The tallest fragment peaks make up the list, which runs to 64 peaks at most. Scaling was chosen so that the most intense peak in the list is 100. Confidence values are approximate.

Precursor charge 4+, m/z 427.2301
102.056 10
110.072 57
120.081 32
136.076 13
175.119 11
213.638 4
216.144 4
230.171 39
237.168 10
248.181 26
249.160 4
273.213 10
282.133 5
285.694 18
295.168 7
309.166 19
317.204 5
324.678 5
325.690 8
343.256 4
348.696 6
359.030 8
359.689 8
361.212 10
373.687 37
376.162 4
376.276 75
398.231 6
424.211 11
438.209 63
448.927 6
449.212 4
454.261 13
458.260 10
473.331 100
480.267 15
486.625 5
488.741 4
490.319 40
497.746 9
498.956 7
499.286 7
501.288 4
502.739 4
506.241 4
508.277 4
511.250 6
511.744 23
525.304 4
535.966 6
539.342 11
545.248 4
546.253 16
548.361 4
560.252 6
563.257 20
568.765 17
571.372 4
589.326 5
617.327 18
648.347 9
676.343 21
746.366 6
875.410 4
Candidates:
  [TMT6plex]-SYHEEFNPPK[TMT6plex] (prob. 0.99)
Theoretical neutral mass: 1704.8877 Da
Cleavages seen: 9 of 9
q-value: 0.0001
Protein's organism: Rattus norvegicus
Annotated peaks: 473.331 y2; 376.276 y1; 438.209 b5^2; 110.072 immonium H; 230.171 intact tag; 373.687 b4^2; 120.081 immonium F; 511.744 b6^2; 309.166 b3^2; 285.694 y3^2; 617.327 b3; 568.765 b7^2; 480.267 b2; 136.076 immonium Y; 102.056 immonium E; 237.168 y2^2; 560.252 b7-NH3^2; 746.366 b4; 317.204 b1; 589.326 a3; 875.410 b5; 502.739 b6-H2O^2

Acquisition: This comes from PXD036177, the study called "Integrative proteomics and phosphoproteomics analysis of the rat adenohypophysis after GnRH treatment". Organism: Rattus norvegicus. Sample conditions: material: adenohypophysis; multiplexed conditions: negative control and GnRH (gonadorelin) treated. Cleavage enzyme: trypsin. The measurements used Q Exactive HF as the mass spectrometer and HCD for fragmentation.